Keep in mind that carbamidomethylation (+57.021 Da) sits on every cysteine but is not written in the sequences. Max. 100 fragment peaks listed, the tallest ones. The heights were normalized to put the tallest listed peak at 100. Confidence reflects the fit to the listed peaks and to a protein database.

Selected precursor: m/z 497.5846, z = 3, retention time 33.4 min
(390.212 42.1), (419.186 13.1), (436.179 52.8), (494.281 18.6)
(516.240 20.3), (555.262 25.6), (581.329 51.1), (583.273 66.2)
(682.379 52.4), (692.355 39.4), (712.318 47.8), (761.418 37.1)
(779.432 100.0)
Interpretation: KFCFEPTSFTVK
Reliability: 0.90
Mods: only the fixed ones
Chemical formula: C70H103N15O19S
Monoisotopic mass: 1489.7275 Da
Share of listed intensity explained: 70%
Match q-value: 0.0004
Neutral mass: 1489.732 Da
Residues whose order the peaks leave open: K1-F4, S8-K12
Ion assignments: 581.329: y5; 682.379: y6; 779.432: y7; 390.212: y7²⁺; 583.273: b4; 712.318: b5; 761.418: y7-H2O

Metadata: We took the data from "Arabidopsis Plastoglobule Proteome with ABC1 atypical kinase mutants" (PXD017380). The sample was obtained from Arabidopsis thaliana. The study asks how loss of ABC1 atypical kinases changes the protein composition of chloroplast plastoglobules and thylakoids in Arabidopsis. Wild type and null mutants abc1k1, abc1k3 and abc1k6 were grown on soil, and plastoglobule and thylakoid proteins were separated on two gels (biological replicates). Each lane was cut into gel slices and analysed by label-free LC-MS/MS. Conditions of this sample: strain: Col-0; time: 2.5 weeks growth; medium: soil, 16 hour photoperiod. Digestion: trypsin. Instrument | Q Exactive.